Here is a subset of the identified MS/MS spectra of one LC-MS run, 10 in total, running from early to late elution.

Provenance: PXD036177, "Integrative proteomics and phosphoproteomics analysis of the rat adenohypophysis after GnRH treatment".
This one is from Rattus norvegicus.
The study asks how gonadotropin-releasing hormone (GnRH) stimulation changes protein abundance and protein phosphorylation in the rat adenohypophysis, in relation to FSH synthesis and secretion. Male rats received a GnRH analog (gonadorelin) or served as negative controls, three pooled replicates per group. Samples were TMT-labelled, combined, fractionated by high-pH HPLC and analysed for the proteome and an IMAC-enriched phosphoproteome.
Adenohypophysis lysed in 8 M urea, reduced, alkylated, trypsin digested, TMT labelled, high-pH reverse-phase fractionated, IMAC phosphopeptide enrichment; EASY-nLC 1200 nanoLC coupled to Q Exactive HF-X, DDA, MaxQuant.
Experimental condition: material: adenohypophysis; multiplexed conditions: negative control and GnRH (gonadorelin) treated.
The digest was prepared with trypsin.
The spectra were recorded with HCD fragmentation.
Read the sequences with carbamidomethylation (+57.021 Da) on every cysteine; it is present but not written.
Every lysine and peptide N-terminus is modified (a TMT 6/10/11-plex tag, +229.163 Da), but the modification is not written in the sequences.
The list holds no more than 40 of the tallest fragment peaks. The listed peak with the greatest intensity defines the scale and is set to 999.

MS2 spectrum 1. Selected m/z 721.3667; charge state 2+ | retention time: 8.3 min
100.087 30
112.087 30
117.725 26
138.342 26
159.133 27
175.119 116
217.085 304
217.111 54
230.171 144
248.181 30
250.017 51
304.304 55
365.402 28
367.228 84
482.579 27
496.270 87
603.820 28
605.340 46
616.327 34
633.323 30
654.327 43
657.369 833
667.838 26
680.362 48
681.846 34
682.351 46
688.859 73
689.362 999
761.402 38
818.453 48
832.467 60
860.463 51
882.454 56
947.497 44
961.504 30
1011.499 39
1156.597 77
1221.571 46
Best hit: HEHQVM[Oxidation]LM[Oxidation]R
Match probability: 0.90
Modifications: oxidation on M6 and oxidation on M8
Intensity explained: 45%
Bond coverage: 6 of 8
Peak annotations: 689.362 precursor-CH4SO++, 230.171 intact tag, 175.119 y1+, 496.270 b2+, 367.228 b1+, 832.467 a5+, 860.463 b5+, 605.340 a3+, 1011.499 y8-CH4SO+, 761.402 b4+, 633.323 b3+, 112.087 imm(R-NH3)

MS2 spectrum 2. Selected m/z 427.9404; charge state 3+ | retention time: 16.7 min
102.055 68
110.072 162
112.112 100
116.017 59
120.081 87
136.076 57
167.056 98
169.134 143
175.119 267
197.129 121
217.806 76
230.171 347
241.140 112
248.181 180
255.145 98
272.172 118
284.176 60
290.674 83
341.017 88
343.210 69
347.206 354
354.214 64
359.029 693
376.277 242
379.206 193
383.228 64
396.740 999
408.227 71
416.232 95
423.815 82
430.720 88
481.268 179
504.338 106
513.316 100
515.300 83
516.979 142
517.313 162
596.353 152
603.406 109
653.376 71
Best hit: GGHVVVQK
Match probability: 0.98
Modifications: only the fixed ones
Intensity explained: 21%
Bond coverage: 5 of 7
Peak annotations: 230.171 intact tag, 376.277 y1+, 481.268 b3+, 110.072 imm(H), 241.140 b3++, 603.406 y3+, 504.338 y2+, 290.674 b4++

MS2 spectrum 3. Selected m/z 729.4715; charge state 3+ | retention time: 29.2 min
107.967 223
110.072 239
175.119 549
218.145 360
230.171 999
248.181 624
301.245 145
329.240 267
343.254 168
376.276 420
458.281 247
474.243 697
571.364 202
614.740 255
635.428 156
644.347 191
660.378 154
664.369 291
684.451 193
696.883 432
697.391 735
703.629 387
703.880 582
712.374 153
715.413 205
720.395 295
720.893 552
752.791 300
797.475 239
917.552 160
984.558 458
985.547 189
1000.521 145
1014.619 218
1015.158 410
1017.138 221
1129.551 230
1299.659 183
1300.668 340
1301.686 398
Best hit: DLKPKPITETK
Match probability: 0.90
Modifications: only the fixed ones
Intensity explained: 17%
Bond coverage: 4 of 10
Peak annotations: 230.171 intact tag, 376.276 y1+, 614.740 y10+++, 458.281 b2+, 917.552 y6+, 635.428 b5++
Another precursor seems to contribute: VEIIANDQGNR (2+, m/z 729.40): 175.119 y1+, 474.243 y4+, 571.364 b3+, 684.451 b4+, 984.558 b7+, 1000.521 y9+

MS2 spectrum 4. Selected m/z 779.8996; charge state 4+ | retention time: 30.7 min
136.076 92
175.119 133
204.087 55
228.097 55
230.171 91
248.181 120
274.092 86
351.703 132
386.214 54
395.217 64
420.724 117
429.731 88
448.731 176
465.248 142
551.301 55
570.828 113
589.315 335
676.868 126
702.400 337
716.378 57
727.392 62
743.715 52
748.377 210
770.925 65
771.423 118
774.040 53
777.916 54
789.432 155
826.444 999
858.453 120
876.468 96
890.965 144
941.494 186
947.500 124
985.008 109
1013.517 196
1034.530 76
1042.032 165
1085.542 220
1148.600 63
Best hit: TNSGISSASGGSTEPTTPDSERPAQALLR
Match probability: 0.99
Modifications: only the fixed ones
Intensity explained: 70%
Bond coverage: 16 of 28
Peak annotations: 826.444 y15++, 702.400 b5+, 589.315 b4+, 1085.542 y21++, 1013.517 y19++, 941.494 y17++, 1042.032 y20++, 789.432 b6+, 890.965 y16++, 175.119 y1+, 676.868 y12++, 947.500 b8+, 858.453 b7-H2O+, 771.423 b6-H2O+, 570.828 y10++, 985.008 y18++, 876.468 b7+, 230.171 intact tag, 1034.530 b9+, 727.392 y13++, 551.301 y15+++, 777.916 y14++

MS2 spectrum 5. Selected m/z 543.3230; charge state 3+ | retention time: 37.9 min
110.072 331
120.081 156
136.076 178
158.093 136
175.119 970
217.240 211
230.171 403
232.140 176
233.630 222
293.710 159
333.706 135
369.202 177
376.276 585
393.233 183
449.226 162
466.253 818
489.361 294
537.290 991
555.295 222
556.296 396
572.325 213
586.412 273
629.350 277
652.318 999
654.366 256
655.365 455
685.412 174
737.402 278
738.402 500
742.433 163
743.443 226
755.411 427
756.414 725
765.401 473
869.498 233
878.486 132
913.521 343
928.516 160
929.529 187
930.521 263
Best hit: NEVGLADNPLK
Match probability: 0.98
Modifications: only the fixed ones
Intensity explained: 21%
Bond coverage: 6 of 10
Peak annotations: 376.276 y1+, 230.171 intact tag, 489.361 y2+, 629.350 b4+, 586.412 y3+, 869.498 y6-NH3+, 555.295 b3-NH3+, 572.325 b3+, 742.433 b5+, 293.710 y3++

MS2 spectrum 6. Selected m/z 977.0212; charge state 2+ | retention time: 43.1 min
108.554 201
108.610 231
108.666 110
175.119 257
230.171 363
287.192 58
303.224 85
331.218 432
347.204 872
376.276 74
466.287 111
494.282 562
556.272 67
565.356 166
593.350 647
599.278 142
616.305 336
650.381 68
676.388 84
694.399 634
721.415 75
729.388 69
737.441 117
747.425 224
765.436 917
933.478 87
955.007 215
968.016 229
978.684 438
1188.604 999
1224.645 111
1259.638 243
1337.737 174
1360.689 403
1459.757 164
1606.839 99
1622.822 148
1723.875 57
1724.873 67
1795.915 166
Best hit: TYVTAPGTGFLPGDTAR
Match probability: 0.99
Modifications: only the fixed ones
Intensity explained: 83%
Bond coverage: 10 of 16
Peak annotations: 1188.604 y12+, 765.436 b5+, 347.204 y3+, 593.350 b3+, 694.399 b4+, 494.282 b2+, 331.218 b1+, 1360.689 y14+, 230.171 intact tag, 616.305 y6+, 175.119 y1+, 1259.638 y13+, 968.016 precursor-H2O++, 747.425 b5-H2O+, 1337.737 b11+, 565.356 a3+, 1459.757 y15+, 1622.822 y16+, 599.278 y6-NH3+, 737.441 a5+, 1224.645 b10+, 466.287 a2+, 1606.839 b14+, 933.478 y9+, 303.224 a1+, 676.388 b4-H2O+, 729.388 y7+

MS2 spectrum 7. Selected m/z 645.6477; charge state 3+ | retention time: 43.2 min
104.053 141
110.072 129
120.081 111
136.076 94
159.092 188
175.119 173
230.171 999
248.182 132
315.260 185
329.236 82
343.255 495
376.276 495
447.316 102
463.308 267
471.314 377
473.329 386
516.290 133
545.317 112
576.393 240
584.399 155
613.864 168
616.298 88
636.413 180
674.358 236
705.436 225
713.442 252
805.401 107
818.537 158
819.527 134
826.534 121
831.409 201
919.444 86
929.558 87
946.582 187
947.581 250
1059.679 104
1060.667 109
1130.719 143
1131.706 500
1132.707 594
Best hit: SIDEMNNAWENLNR
Match probability: 0.98
Modifications: only the fixed ones
Intensity explained: 27%
Bond coverage: 7 of 13
Peak annotations: 230.171 intact tag, 674.358 b4+, 831.409 y6+, 159.092 imm(W), 175.119 y1+, 104.053 imm(M), 516.290 y4+, 545.317 b3+, 805.401 b5+, 919.444 b6+
Another precursor seems to contribute: LQLELSK (2+, m/z 644.92): 376.276 y1+, 463.308 y2+, 471.314 b2+, 576.393 y3+, 584.399 b3+, 705.436 y4+, 713.442 b4+, 946.582 y6+

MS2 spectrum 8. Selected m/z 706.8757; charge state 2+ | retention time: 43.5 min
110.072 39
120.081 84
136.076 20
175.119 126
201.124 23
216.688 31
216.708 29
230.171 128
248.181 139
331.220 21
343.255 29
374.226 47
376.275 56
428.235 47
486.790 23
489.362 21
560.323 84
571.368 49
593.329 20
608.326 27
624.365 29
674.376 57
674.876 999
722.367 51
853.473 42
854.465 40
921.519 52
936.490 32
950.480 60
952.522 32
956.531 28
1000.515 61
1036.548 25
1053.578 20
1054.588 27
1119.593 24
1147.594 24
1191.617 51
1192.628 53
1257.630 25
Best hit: M[Oxidation]DASLGSLFAR
Match probability: 0.90
Modifications: oxidation on M1
Intensity explained: 54%
Bond coverage: 4 of 10
Peak annotations: 674.876 precursor-CH4SO++, 230.171 intact tag, 175.119 y1+, 120.081 imm(F), 921.519 y9+, 428.235 b2-CH4SO+, 956.531 b8-CH4SO+, 1036.548 y10+, 593.329 y5+

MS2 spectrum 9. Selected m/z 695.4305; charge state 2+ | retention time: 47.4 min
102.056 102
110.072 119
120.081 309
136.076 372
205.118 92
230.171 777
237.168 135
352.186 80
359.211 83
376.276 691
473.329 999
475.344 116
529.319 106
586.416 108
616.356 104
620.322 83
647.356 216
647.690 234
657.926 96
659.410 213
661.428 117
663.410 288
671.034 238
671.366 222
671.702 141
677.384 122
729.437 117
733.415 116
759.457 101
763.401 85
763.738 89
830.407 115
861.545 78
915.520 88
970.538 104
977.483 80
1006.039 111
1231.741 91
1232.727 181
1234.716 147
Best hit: EGLSLWVK
Match probability: 0.99
Modifications: only the fixed ones
Intensity explained: 31%
Bond coverage: 6 of 7
Peak annotations: 230.171 intact tag, 376.276 y1+, 661.428 y3+, 729.437 b5+, 475.344 y2+, 529.319 b3+, 616.356 b4+, 102.056 imm(E), 915.520 b6+, 359.211 b1+, 861.545 y5+

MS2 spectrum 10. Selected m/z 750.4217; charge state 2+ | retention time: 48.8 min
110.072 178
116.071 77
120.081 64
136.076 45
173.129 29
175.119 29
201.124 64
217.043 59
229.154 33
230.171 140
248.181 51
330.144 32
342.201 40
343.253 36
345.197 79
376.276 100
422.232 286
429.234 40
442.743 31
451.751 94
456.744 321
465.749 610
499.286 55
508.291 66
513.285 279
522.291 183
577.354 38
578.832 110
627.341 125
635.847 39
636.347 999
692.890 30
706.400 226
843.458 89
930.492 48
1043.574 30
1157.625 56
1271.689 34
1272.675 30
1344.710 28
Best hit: LYAEHSLLDLP
Match probability: 0.99
Modifications: only the fixed ones
Intensity explained: 83%
Bond coverage: 9 of 10
Peak annotations: 636.347 b9++, 465.749 b6++, 456.744 b6-H2O++, 422.232 b5++, 513.285 b7-H2O++, 706.400 b4+, 522.291 b7++, 110.072 imm(H), 230.171 intact tag, 627.341 b9-H2O++, 578.832 b8++, 843.458 b5+, 116.071 y1+, 201.124 internal SL, 930.492 b6+, 136.076 imm(Y), 342.201 internal LLD, 429.234 internal SLLD, 577.354 b3+, 343.253 b1+, 1271.689 b9+, 229.154 y2+, 692.890 b10++, 1043.574 b7+, 173.129 internal SL-CO